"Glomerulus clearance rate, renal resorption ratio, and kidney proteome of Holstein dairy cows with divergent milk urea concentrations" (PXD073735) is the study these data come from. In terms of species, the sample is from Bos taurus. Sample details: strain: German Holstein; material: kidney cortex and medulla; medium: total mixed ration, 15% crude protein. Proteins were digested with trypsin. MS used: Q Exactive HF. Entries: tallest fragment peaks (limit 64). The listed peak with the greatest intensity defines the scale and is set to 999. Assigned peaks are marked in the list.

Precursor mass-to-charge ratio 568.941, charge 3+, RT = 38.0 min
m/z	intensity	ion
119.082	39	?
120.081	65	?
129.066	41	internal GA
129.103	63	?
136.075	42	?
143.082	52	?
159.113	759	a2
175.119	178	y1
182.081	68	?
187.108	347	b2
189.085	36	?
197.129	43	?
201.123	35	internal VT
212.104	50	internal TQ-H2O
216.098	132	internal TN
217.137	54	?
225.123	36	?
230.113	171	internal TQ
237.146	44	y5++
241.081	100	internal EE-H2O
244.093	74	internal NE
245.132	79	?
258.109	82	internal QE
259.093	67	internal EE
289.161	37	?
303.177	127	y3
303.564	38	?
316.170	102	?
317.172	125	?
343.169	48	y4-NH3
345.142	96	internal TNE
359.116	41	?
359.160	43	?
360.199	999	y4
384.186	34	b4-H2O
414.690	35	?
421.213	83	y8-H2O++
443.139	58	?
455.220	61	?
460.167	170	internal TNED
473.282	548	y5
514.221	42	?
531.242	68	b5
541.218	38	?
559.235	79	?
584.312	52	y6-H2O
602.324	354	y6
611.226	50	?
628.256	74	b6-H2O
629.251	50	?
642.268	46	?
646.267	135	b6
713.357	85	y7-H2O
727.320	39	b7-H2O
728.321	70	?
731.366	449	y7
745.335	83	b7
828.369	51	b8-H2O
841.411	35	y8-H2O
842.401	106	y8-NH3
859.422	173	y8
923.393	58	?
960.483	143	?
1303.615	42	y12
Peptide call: SVTNEDVTQEELGGAR, probability 99%
Modifications: none
Calculated mass: 1703.7962 Da
Intensity explained: 78%
Bond coverage: 12 of 15
Source protein: Propionyl-CoA carboxylase beta chain, mitochondrial (PCCB, Q2TBR0)
Position in protein: 233-248
Species: Bos taurus
Observed mass: 1703.801 Da